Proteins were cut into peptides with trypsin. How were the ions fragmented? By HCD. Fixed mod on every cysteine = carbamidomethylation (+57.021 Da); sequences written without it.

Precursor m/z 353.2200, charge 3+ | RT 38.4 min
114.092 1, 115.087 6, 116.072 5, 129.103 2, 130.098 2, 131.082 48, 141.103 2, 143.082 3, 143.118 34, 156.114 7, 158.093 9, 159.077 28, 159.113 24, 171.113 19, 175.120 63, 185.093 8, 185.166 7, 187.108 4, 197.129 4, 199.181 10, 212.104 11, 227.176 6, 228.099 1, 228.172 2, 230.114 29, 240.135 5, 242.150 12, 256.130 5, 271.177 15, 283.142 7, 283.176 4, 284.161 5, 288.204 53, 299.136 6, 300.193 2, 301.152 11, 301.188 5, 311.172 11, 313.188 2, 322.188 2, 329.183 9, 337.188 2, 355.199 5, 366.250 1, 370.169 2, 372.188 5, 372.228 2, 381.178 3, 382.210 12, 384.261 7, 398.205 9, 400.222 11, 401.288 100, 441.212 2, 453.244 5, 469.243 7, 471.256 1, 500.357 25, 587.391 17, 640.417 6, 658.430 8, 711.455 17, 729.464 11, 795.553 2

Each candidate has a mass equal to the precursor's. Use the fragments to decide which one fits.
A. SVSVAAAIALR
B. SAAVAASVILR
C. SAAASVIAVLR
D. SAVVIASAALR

B
Matched b and y ions by option: 3 for A, 12 for B, 5 for C and 3 for D.

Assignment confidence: probable, 90%
Fragment ions: 115.087 -> internal AA-CO | 131.082 -> a2 | 143.082 -> internal AA | 143.118 -> internal AV-CO | 158.093 -> y1-NH3 | 159.077 -> b2 | 159.113 -> internal SV-CO | 171.113 -> internal AV | 175.120 -> y1 | 187.108 -> internal SV | 199.181 -> internal IL-CO | 212.104 -> b3-H2O | 227.176 -> internal IL | 230.114 -> b3 | 242.150 -> internal AAV | 271.177 -> y2-NH3 | 288.204 -> y2 | 300.193 -> internal SVI | 301.188 -> a4 | 311.172 -> b4-H2O | 313.188 -> internal AAVA | 329.183 -> b4 | 372.228 -> a5 | 382.210 -> b5-H2O | 384.261 -> y3-NH3 | 400.222 -> b5 | 401.288 -> y3 | 453.244 -> b6-H2O | 471.256 -> b6 | 500.357 -> y4 | 587.391 -> y5 | 640.417 -> y6-H2O | 658.430 -> y6 | 711.455 -> y7-H2O | 729.464 -> y7